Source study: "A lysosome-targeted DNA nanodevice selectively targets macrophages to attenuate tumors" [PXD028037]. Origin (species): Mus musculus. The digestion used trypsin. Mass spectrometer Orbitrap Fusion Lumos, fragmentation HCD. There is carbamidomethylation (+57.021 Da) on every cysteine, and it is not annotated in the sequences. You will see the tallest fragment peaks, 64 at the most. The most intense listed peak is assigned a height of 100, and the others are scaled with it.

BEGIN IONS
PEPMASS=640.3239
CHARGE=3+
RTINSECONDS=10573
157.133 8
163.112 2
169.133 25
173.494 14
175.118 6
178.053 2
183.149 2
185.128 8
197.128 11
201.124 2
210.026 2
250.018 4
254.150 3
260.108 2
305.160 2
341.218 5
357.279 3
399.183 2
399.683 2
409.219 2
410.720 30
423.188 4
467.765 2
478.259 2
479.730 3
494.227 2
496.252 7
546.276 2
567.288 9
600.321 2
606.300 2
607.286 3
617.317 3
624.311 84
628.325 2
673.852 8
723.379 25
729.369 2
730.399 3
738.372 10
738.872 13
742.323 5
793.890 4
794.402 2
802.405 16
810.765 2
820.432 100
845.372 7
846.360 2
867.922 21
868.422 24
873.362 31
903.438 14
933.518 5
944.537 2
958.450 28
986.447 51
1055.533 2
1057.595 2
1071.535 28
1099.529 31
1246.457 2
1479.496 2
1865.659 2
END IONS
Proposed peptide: LAMQEFMILPVGASSFR plus a sodium ion in place of a proton (+21.982 Da), site not determined [90%]
Marked peaks:
820.432  y8+
624.311  y6+
986.447  b8+
1099.529  b9+
873.362  b7+
410.720  y8++
1071.535  a9+
958.450  a8+
723.379  y7+
169.133  internal PV-CO
868.422  y15++ iso1
867.922  y15++
802.405  y14++
903.438  y16++
738.872  y13++ iso1
197.128  internal PV
738.372  y13++
567.288  y5+
157.133  a2+
185.128  b2+
496.252  y4+
845.372  a7+
175.118  y1+
933.518  y9+
742.323  b6+
793.890  y14-NH3++
254.150  internal PVG
607.286  y6-NH3+
260.108  internal MQ
409.219  y3+
729.369  y13-H2O++
305.160  y2-NH3+
606.300  y6-H2O+